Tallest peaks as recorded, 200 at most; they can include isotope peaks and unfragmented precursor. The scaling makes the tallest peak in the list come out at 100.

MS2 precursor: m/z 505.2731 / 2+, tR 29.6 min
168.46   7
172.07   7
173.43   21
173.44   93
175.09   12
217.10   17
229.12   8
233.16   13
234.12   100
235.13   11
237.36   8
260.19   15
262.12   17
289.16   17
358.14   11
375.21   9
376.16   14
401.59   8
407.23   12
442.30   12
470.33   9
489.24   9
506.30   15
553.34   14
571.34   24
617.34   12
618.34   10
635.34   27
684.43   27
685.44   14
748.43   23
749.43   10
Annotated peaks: y2 (260.19), y3 (407.23), y5 (635.34), y6 (748.43), b2 (262.12), b3 (375.21), y4-64 (442.30), y5-64 (571.34), y5-18 (617.34), y6-64 (684.43), a2 (234.12), a2+i (235.13), y6-64+i (685.44)
Matches:
- NFIEVM[Oxidation]LK (good)
Modified residues: oxidation on M6 | Formula: C46H76N10O13S | Calculated mass: 1008.5314 Da | Intensity explained: 50% | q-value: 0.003 | From protein: RNA-binding protein KhpB (jag, Q181S9) | Location: 68-75 | Precursor neutral mass: 1008.532 Da | Stretches of unproven order: N1-F2, E4-V5, L7-K8

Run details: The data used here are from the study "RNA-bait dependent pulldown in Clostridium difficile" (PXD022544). Sample: Clostridioides difficile 630. Conditions of this sample: strain: 630; material: cell lysate; extract: RNA-bait pull-down eluate (streptavidin beads). Protease used: trypsin. Which instrument and fragmentation? Orbitrap Fusion and HCD.